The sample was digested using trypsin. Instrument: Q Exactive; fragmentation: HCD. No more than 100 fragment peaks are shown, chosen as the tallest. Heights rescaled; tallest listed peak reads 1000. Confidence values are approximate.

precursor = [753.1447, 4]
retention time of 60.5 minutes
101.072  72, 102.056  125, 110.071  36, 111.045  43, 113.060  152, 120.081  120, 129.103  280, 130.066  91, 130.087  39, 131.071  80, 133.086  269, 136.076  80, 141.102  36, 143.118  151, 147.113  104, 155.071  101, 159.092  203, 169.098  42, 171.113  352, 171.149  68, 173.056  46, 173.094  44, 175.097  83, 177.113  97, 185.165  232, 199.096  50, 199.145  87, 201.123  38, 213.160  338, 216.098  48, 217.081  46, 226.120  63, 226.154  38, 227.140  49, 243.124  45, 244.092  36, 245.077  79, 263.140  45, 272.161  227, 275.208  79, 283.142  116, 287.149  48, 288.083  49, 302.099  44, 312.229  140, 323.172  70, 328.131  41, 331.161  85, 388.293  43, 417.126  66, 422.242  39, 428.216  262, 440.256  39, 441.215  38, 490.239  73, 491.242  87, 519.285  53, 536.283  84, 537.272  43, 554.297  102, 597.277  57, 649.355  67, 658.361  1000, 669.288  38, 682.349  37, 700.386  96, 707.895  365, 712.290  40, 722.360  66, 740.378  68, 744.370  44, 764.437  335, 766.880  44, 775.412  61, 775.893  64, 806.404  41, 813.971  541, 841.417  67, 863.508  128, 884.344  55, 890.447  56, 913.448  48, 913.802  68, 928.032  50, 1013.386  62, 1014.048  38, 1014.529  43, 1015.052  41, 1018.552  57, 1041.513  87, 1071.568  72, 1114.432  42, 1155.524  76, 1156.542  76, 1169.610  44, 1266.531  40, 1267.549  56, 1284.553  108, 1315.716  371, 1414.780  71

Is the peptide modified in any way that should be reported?
The answer is no.

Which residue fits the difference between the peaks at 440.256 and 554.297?
Observed 114.041, residue mass 114.043, matched to asparagine (N).

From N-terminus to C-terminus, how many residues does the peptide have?
27 residues long.

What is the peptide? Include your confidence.
VATPANWQDGDEVVIVPSLKDEEEIKK
Assignment confidence: high, 99%

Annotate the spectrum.
147.11 -> y(1)+, 275.21 -> y(2)+, 388.29 -> y(3)+, 890.45 -> y(7)+, 1018.55 -> y(8)+, 1315.72 -> y(11)+, 658.36 -> y(11)++, 1414.78 -> y(12)+, 707.90 -> y(12)++, 764.44 -> y(13)++, 813.97 -> y(14)++, 863.51 -> y(15)++, 928.03 -> y(16)++, 1014.05 -> y(18)++, 1071.57 -> y(19)++, 171.11 -> b(2)+, 272.16 -> b(3)+, 440.26 -> b(5)+, 554.30 -> b(6)+, 740.38 -> b(7)+, 1284.55 -> b(12)+, 129.10 -> y(1)-H2O+, 130.09 -> y(1)-NH3+, 649.36 -> y(11)-H2O++, 422.24 -> b(5)-H2O+, 536.28 -> b(6)-H2O+, 537.27 -> b(6)-NH3+, 722.36 -> b(7)-H2O+, 1266.53 -> b(12)-H2O+, 143.12 -> a(2)+, 141.10 -> int(PA-CO), 169.10 -> int(PA), 171.15 -> int(VV-CO), 173.06 -> int(DG), 173.09 -> int(AT), 185.17 -> int(VI-CO), 199.15 -> int(VV), 201.12 -> int(SL), 213.16 -> int(VI), 216.10 -> int(QD-CO), 217.08 -> int(DE-CO), 244.09 -> int(QD), 245.08 -> int(DE), 283.14 -> int(PAN), 288.08 -> int(DGD), 302.10 -> int(GDE), 312.23 -> int(VVI), 417.13 -> int(DGDE), 597.28 -> int(PANWQ), 101.07 -> imm. Q, 102.06 -> imm. E, 159.09 -> imm. W

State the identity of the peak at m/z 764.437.
m/z 764.437 is labelled y(13)++, which refers to the last 13 residues (IVPSLKDEEEIKK), charge 2+.

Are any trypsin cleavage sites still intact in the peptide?
The peptide has 2, after K20 and K26.

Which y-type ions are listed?
y1, y2, y3, y7, y8, y11, y12, y13, y14, y15, y16, y18 and y19.